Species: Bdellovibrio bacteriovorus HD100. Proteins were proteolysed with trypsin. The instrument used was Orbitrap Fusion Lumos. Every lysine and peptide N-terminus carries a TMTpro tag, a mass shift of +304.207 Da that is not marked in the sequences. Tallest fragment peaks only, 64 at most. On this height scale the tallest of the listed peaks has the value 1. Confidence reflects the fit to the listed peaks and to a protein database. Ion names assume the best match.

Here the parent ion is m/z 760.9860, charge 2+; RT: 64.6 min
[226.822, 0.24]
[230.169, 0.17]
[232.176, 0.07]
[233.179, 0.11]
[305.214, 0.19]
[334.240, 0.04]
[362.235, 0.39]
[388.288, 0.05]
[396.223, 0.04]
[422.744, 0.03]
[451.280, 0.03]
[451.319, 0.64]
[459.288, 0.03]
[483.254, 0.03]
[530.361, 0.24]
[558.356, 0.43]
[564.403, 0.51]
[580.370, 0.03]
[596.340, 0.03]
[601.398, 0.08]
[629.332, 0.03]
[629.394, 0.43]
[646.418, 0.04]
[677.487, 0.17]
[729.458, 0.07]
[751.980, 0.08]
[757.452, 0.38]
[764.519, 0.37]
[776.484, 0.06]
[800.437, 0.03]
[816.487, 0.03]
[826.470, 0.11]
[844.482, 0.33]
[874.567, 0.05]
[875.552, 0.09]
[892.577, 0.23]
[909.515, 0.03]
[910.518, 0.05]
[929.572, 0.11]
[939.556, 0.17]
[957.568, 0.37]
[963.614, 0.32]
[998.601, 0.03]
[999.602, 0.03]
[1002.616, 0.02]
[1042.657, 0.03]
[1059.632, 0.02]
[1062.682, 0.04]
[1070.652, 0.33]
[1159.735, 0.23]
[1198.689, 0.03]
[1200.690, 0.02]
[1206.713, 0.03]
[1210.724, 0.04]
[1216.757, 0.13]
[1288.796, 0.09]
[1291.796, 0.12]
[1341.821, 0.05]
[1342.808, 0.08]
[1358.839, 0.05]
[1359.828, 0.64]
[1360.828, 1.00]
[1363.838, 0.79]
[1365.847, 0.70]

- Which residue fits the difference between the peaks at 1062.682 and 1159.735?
  The gap amounts to 97.053; the matching residue is proline (P) at residue mass 97.053.

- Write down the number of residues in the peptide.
  9 residues in total.

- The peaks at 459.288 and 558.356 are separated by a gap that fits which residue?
  Between the peaks lies a gap of 99.068, matching valine (V), for which the residue mass is 99.068.

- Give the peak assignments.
  intact tag 305.21, a1 334.24, b1 362.24, internal-PVAQ 396.22, y1 451.32, b2 459.29, internal-PVAQS 483.25, a3 530.36, b3 558.36, y2 564.40, y8(2+) 580.37, internal-PVAQSI 596.34, a4 601.40, b4 629.39, y3 677.49, a5 729.46, precursor-H2O(2+) 751.98, b5 757.45, y4 764.52, a6 816.49, b6-H2O 826.47, b6 844.48, y5-H2O 874.57, y5-NH3 875.55, y5 892.58, a7 929.57, b7-H2O 939.56, b7 957.57, y6 963.61, a8 1042.66, y7 1062.68, b8 1070.65, y8 1159.74

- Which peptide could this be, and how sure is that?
  1. GPVAQSILK, high, 95%

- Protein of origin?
  Glutathione hydrolase proenzyme (ggt, Q6MHR2), residues 243 to 251.